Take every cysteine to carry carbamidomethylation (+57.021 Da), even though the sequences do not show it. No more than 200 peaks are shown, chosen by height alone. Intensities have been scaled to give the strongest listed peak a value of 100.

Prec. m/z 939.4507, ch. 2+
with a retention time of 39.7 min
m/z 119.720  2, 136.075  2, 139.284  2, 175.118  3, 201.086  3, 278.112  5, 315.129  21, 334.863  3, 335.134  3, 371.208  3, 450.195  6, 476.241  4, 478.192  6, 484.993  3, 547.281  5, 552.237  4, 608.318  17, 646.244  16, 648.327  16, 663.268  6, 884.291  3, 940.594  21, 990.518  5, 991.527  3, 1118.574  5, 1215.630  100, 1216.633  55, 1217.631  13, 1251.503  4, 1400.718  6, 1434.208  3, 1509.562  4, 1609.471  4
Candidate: AENYGQPGATQITASVDR
Posterior probability: 0.99
Formula: C78H124N24O30
Calculated monoisotopic mass: 1876.8915 Da
Mass error: -2.5 ppm
Matched intensity: 85%
Bond coverage: 10 of 17
Source protein: Tetraspanin-11 (TSPAN11, A1L157)
Observed mass: 1876.887 Da
Order not shown by the fragments: A1-E2, G5-Q6, G8-A9, T10-I12, S15-D17
Peak labels: 136.075 Imm-Y | 175.118 y1 | 201.086 b2 | 278.112 internal-NY | 315.129 b3 | 335.134 internal-NYG | 450.195 a4 | 476.241 y4 | 478.192 b4 | 547.281 y5 | 608.318 y12²⁺ | 646.244 b6-NH3 | 648.327 y6 | 663.268 b6 | 990.518 y9 | 991.527 y9 isotope | 1118.574 y11 | 1215.630 y12 | 1216.633 y12 isotope | 1217.631 y12 2nd isotope | 1400.718 y14

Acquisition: The sample was prepared from Homo sapiens. The peptide ions were fragmented by HCD.